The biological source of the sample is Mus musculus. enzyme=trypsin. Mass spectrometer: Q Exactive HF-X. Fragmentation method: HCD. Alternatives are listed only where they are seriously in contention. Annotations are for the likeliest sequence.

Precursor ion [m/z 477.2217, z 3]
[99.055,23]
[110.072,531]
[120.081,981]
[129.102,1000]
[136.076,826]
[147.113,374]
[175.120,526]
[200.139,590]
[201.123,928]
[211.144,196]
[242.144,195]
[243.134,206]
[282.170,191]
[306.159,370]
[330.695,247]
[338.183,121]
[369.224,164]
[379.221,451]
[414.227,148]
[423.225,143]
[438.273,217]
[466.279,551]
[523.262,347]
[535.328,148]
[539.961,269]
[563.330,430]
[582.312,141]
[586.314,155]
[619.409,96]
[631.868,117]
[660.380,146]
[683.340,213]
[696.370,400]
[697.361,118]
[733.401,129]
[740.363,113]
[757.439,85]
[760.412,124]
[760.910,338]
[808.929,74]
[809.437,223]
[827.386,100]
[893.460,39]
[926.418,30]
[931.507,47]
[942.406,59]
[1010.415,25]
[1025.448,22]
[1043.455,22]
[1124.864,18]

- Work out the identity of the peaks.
  120.08 (immonium F), 129.10 (y1-18), 136.08 (immonium Y), 147.11 (y1), 201.12 (a2), 423.23 (y3), 683.34 (y5), 740.36 (y6), 827.39 (y7), 942.41 (y8), 1025.45 (y9-18), 1043.46 (y9)

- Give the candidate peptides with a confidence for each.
    DLGTTDSGPYFEK	99%

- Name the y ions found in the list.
  y1, y3, y5, y6, y7, y8 and y9.

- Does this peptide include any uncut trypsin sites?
  Missed sites: 0.